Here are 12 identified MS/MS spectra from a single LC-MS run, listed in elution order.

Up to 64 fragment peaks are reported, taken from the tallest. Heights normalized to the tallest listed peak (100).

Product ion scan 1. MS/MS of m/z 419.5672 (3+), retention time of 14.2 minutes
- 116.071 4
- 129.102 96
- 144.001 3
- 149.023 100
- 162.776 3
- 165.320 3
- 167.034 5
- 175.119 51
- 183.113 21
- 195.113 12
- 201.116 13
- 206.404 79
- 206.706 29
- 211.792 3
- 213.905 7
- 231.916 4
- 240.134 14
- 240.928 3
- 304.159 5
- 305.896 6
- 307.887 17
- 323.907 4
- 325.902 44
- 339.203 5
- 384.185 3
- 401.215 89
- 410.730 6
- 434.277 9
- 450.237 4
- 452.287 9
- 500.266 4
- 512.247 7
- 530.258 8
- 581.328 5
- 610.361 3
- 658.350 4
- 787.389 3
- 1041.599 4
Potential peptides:
  EVKIEKEPER (prob. 0.99)
Formula: C54H93N15O19; Calculated monoisotopic mass: 1255.6772 Da; Precursor mass error: +2.0 ppm; Backbone bonds with an ion: 6 of 9; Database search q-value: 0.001; Observed mass: 1255.680 Da
Identified fragments:
- 401.215: y(3)
- 175.119: y(1)
- 452.287: b(4)-18
- 530.258: y(4)
- 512.247: y(4)-18
- 339.203: b(3)-18
- 304.159: y(2)
- 581.328: b(5)-18
- 658.350: y(5)
- 787.389: y(6)
- 384.185: y(3)-17

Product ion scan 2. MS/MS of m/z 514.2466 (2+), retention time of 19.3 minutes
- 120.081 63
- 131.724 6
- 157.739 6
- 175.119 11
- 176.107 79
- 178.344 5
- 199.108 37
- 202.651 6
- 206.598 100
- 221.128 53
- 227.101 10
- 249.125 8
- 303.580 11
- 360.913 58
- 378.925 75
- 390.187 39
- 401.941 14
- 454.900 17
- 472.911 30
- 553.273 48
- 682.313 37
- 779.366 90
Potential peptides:
  FTPENTYR (prob. 0.98)
Formula: C46H66N12O15; Calculated monoisotopic mass: 1026.4771 Da; Precursor mass error: +1.5 ppm; Backbone bonds with an ion: 4 of 7; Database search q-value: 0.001; Observed mass: 1026.479 Da
Identified fragments:
- 779.366: y(6)
- 120.081: F immonium
- 221.128: a(2)
- 553.273: y(4)
- 390.187: y(6)^2
- 682.313: y(5)
- 199.108: int(TP)
- 175.119: y(1)
- 227.101: int(PE)
- 249.125: b(2)

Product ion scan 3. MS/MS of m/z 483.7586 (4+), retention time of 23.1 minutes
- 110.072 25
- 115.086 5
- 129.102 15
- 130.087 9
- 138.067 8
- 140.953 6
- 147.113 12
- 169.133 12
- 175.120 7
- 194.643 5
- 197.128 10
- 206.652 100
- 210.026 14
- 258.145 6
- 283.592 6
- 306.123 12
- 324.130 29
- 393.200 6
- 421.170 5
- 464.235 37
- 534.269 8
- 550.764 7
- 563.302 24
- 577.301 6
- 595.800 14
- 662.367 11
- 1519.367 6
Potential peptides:
  EGHPIPKDEPVAVVSTEK (prob. 0.90)
Formula: C85H138N22O29; Calculated monoisotopic mass: 1931.0000 Da; Precursor mass error: +2.7 ppm; Backbone bonds with an ion: 6 of 17; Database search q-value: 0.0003; Observed mass: 1931.005 Da
Identified fragments:
- 464.235: y(4)
- 324.130: b(3)
- 110.072: H immonium
- 563.302: y(5)
- 129.102: y(1)-18
- 169.133: int(PV-28)
- 147.113: y(1)
- 306.123: b(3)-18
- 662.367: y(6)
- 197.128: int(PV)
- 130.087: y(1)-17
- 534.269: b(5)
- 258.145: y(2)-18

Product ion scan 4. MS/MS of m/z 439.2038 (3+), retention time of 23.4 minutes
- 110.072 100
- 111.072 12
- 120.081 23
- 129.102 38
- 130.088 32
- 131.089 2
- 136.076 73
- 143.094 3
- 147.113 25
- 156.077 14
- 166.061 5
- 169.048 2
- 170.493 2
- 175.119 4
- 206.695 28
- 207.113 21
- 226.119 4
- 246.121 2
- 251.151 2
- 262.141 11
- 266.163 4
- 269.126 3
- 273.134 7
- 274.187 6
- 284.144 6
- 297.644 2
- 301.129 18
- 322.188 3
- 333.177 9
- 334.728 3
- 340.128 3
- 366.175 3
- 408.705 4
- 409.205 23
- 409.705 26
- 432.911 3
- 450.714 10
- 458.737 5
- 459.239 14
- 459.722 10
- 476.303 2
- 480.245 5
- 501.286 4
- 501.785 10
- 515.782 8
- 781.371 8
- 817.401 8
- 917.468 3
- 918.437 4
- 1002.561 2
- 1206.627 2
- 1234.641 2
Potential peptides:
  AYYHSDVFADK (prob. 0.99)
Formula: C61H82N14O19; Calculated monoisotopic mass: 1314.5881 Da; Precursor mass error: +1.1 ppm; Backbone bonds with an ion: 6 of 10; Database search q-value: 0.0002; Observed mass: 1314.590 Da
Identified fragments:
- 110.072: H immonium
- 136.076: Y immonium
- 129.102: y(1)-18
- 130.088: y(1)-17
- 147.113: y(1)
- 120.081: F immonium
- 207.113: a(2)
- 301.129: int(YH)
- 262.141: y(2)
- 459.722: y(8)^2
- 450.714: y(8)-18^2
- 333.177: y(3)
- 781.371: y(7)
- 273.134: int(YH-28)
- 480.245: y(4)
- 918.437: y(8)

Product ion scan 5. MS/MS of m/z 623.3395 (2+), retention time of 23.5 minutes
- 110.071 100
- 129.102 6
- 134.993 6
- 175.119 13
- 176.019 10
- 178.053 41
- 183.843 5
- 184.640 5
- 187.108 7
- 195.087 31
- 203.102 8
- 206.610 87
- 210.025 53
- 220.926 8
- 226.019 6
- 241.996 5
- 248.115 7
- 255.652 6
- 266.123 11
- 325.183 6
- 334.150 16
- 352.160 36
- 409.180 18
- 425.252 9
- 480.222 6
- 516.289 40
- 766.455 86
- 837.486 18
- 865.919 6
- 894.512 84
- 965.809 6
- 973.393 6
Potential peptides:
  DVHGAPLNPVAR (prob. 0.90)
Formula: C54H88N18O16; Calculated monoisotopic mass: 1244.6626 Da; Precursor mass error: +1.5 ppm; Backbone bonds with an ion: 5 of 11; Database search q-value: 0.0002; Observed mass: 1244.664 Da
Identified fragments:
- 110.071: H immonium
- 766.455: y(7)
- 894.512: y(9)
- 516.289: y(10)^2
- 352.160: b(3)
- 195.087: int(HG)
- 409.180: b(4)
- 837.486: y(8)
- 334.150: b(3)-18
- 175.119: y(1)
- 266.123: int(HGA)
- 425.252: y(4)-17
- 187.108: a(2)
- 480.222: b(5)
- 325.183: int(PLN)

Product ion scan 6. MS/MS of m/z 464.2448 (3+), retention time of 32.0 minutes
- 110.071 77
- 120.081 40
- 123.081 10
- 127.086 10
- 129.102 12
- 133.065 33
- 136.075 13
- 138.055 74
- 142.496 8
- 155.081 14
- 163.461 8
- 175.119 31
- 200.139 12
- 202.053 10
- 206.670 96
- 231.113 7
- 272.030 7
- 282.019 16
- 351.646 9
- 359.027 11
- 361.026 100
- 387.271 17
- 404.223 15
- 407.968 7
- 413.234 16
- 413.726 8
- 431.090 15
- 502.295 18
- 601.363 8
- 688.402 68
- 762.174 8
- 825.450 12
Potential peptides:
  AM(ox)FTVHSVDLVR (prob. 0.99)
Formula: C61H99N17O18S; Calculated monoisotopic mass: 1389.7075 Da; Precursor mass error: +3.7 ppm; Backbone bonds with an ion: 6 of 11; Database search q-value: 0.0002; Observed mass: 1389.713 Da
Identified fragments:
- 110.071: H immonium
- 688.402: y(6)
- 120.081: F immonium
- 175.119: y(1)
- 502.295: y(4)
- 387.271: y(3)
- 413.234: y(7)^2
- 404.223: y(7)-18^2
- 155.081: b(2)-64
- 825.450: y(7)
- 601.363: y(5)

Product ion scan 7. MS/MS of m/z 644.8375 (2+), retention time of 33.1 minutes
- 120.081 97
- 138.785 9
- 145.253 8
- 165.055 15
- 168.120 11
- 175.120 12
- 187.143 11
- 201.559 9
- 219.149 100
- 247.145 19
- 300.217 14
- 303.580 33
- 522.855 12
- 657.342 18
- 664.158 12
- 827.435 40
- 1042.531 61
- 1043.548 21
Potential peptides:
  FVSQGLVYGYR (prob. 0.90)
Formula: C61H89N15O16; Calculated monoisotopic mass: 1287.6612 Da; Precursor mass error: -0.6 ppm; Backbone bonds with an ion: 4 of 10; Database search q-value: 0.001; Observed mass: 1287.660 Da
Identified fragments:
- 219.149: a(2)
- 120.081: F immonium
- 1042.531: y(9)
- 827.435: y(7)
- 247.145: b(2)
- 657.342: y(5)
- 175.120: y(1)

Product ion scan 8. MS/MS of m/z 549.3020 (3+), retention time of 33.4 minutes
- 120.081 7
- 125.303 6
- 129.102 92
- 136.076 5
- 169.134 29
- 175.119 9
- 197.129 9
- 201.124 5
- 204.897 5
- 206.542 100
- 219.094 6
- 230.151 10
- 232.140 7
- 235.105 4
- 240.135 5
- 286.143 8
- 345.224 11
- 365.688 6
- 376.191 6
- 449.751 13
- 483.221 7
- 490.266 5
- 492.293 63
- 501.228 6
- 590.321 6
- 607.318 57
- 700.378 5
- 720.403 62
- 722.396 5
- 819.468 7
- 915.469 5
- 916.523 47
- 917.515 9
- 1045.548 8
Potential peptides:
  TKENKEPVIDFLGR (prob. 0.99)
Formula: C73H120N20O23; Calculated monoisotopic mass: 1644.8835 Da; Precursor mass error: +0.4 ppm; Backbone bonds with an ion: 9 of 13; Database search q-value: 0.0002; Observed mass: 1644.884 Da
Identified fragments:
- 492.293: y(4)
- 720.403: y(6)
- 607.318: y(5)
- 916.523: y(8)
- 169.134: int(PV-28)
- 345.224: y(3)
- 230.151: b(2)
- 175.119: y(1)
- 197.129: int(PV)
- 120.081: F immonium
- 819.468: y(7)
- 232.140: y(2)
- 501.228: int(ENKE)
- 365.688: b(6)^2

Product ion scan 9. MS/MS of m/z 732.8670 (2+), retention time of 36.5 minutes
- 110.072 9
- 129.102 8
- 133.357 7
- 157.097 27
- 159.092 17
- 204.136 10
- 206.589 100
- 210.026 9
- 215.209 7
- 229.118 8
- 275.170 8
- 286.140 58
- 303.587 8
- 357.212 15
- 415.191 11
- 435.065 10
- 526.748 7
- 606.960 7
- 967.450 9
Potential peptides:
  VGEVIESFAEEAGK (prob. 0.90)
Formula: C64H101N15O24; Calculated monoisotopic mass: 1463.7144 Da; Precursor mass error: +3.5 ppm; Backbone bonds with an ion: 5 of 13; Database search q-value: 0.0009; Observed mass: 1463.719 Da
Identified fragments:
- 286.140: b(3)
- 157.097: b(2)
- 204.136: y(2)
- 967.450: y(9)
- 129.102: a(2)
- 275.170: y(3)

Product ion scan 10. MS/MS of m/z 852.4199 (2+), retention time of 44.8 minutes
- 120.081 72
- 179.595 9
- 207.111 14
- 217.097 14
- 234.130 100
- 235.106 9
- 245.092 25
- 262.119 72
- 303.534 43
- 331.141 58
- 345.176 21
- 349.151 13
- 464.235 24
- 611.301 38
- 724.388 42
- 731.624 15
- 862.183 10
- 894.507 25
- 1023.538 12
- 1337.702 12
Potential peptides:
  NFSFGQEGILFTESK (prob. 0.99)
Formula: C78H114N18O25; Calculated monoisotopic mass: 1702.8203 Da; Precursor mass error: +2.9 ppm; Backbone bonds with an ion: 6 of 14; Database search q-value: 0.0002; Observed mass: 1702.825 Da
Identified fragments:
- 120.081: F immonium
- 262.119: b(2)
- 331.141: b(3)-18
- 724.388: y(6)
- 611.301: y(5)
- 245.092: b(2)-17
- 464.235: y(4)
- 345.176: y(3)-18
- 217.097: int(FS-18)
- 207.111: int(FS-28)
- 349.151: b(3)
- 1023.538: y(9)
- 235.106: int(FS)

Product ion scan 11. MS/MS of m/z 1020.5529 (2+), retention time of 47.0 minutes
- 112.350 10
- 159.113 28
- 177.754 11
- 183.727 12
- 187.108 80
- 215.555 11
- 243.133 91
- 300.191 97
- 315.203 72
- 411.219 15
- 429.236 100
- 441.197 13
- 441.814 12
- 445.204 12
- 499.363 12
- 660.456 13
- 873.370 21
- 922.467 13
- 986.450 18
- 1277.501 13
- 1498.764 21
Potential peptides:
  SVLEIPDEVDM(ox)AVIVVPAK (prob. 0.90)
Formula: C91H154N20O30S; Calculated monoisotopic mass: 2039.0860 Da; Precursor mass error: +2.5 ppm; Backbone bonds with an ion: 5 of 18; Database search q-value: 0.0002; Observed mass: 2039.091 Da
Identified fragments:
- 429.236: b(4)
- 300.191: b(3)
- 243.133: int(LE)
- 187.108: b(2)
- 315.203: y(3)
- 159.113: a(2)
- 1498.764: y(14)
- 411.219: b(4)-18
- 441.197: int(PDEV)

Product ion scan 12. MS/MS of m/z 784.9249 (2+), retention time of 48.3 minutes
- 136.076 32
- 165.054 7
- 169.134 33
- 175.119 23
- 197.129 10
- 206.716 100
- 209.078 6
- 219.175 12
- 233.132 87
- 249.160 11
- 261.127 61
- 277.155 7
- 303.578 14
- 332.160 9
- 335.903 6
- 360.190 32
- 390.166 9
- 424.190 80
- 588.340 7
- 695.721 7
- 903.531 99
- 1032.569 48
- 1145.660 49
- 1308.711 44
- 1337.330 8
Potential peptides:
  M(ox)LYIEPEYILIR (prob. 0.90)
Formula: C74H117N15O20S; Calculated monoisotopic mass: 1567.8320 Da; Precursor mass error: +2.1 ppm; Backbone bonds with an ion: 5 of 11; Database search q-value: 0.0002; Observed mass: 1567.835 Da
Identified fragments:
- 903.531: y(7)
- 233.132: a(2)
- 424.190: b(3)
- 261.127: b(2)
- 1145.660: y(9)
- 1032.569: y(8)
- 1308.711: y(10)
- 360.190: b(3)-64
- 136.076: Y immonium
- 175.119: y(1)
- 249.160: int(LY-28)
- 197.129: b(2)-64
- 390.166: int(PEY)
- 277.155: int(LY)

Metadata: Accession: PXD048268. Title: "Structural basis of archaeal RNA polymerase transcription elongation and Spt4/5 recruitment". Source species: Pyrococcus furiosus. Structure-function study of archaeal RNA polymerase and Spt4/5 in Pyrococcus furiosus. Affinity purification-mass spectrometry compared His-tagged RNA polymerase (rpoD-tagged strain) pulldowns with a His-tag-only control strain to identify interacting proteins, four replicates each. The digestion used trypsin. The instrument used was Q Exactive HF.